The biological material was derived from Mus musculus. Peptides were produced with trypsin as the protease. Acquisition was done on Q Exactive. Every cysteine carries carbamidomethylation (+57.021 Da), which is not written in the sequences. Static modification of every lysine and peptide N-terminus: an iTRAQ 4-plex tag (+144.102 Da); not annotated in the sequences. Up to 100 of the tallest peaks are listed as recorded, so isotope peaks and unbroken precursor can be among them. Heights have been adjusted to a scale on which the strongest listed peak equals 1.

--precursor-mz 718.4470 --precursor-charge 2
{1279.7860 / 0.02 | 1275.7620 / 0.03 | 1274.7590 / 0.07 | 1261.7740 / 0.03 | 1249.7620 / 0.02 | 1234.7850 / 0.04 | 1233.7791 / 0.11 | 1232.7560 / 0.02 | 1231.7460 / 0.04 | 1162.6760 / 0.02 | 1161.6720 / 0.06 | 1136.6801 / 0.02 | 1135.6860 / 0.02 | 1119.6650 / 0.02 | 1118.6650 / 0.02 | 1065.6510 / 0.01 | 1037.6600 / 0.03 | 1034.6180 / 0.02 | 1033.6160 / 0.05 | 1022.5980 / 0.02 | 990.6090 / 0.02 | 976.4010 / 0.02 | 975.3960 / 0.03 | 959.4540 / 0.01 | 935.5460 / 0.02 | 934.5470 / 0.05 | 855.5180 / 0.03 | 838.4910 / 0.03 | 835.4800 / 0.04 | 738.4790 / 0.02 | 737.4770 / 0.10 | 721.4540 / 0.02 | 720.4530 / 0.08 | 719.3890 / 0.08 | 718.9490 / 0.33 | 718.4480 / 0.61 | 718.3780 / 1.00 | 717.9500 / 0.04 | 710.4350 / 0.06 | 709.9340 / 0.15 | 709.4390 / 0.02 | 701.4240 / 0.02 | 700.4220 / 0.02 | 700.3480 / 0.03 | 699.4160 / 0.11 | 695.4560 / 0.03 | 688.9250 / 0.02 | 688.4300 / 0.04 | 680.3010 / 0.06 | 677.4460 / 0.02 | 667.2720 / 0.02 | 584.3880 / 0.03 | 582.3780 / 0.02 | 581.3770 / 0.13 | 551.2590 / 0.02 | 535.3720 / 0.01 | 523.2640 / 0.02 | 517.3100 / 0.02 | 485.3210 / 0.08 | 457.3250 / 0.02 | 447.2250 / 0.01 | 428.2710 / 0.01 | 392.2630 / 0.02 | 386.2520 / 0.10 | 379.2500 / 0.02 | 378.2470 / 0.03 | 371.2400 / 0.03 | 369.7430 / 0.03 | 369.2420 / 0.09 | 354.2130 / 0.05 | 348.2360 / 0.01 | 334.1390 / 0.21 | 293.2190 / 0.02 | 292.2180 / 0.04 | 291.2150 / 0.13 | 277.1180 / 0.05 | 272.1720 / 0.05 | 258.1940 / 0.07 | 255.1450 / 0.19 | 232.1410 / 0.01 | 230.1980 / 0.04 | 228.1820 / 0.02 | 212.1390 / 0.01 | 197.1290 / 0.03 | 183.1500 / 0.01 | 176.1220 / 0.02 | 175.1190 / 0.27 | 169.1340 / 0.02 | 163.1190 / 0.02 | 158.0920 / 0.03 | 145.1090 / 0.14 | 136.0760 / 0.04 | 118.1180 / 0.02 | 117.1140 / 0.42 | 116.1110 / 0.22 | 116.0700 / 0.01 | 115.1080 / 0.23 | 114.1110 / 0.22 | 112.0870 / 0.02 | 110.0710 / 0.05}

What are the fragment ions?
m/z 718.4480: parent²⁺
m/z 117.1140: reporter ion
m/z 718.9490: parent²⁺ iso1
m/z 175.1190: y1
m/z 115.1080: reporter ion
m/z 116.1110: reporter ion
m/z 114.1110: reporter ion
m/z 709.9340: parent-NH3²⁺
m/z 145.1090: intact tag
m/z 581.3770: y5
m/z 1233.7791: a10
m/z 699.4160: b5
m/z 386.2520: b2
m/z 737.4770: y6
m/z 369.2420: y6²⁺
m/z 720.4530: y6-NH3
m/z 485.3210: b3
m/z 258.1940: b1
m/z 710.4350: parent-NH3²⁺ iso1
m/z 1161.6720: y10-NH3
m/z 354.2130: y3-NH3
m/z 1033.6160: y9-NH3
m/z 1234.7850: a10 iso1
m/z 835.4800: y7-NH3
m/z 230.1980: a1
m/z 158.0920: y1-NH3
m/z 369.7430: y6²⁺ iso1
m/z 584.3880: b4
m/z 838.4910: b6-NH3
m/z 1261.7740: b10
m/z 1037.6600: a8
m/z 197.1290: internal PV
m/z 371.2400: y3
m/z 855.5180: b6
m/z 118.1180: reporter ion iso1
m/z 1162.6760: y10-NH3 iso1
m/z 709.4390: parent-H2O²⁺
m/z 721.4540: y6-NH3 iso1
m/z 738.4790: y6 iso1
m/z 582.3780: y5 iso1
m/z 517.3100: y9-NH3²⁺
m/z 169.1340: internal PV-CO
m/z 1034.6180: y9-NH3 iso1
m/z 112.0870: Imm-R-NH3
m/z 700.4220: b5 iso1
m/z 457.3250: a3
m/z 176.1220: y1 iso1
m/z 1065.6510: b8

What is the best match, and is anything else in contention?
LQVVDRPLPVR
ID confidence: 0.99

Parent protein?
Fatty acid synthase (Fasn, P19096), residues 374 to 384.

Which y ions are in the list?
y1, y3, y5 and y6.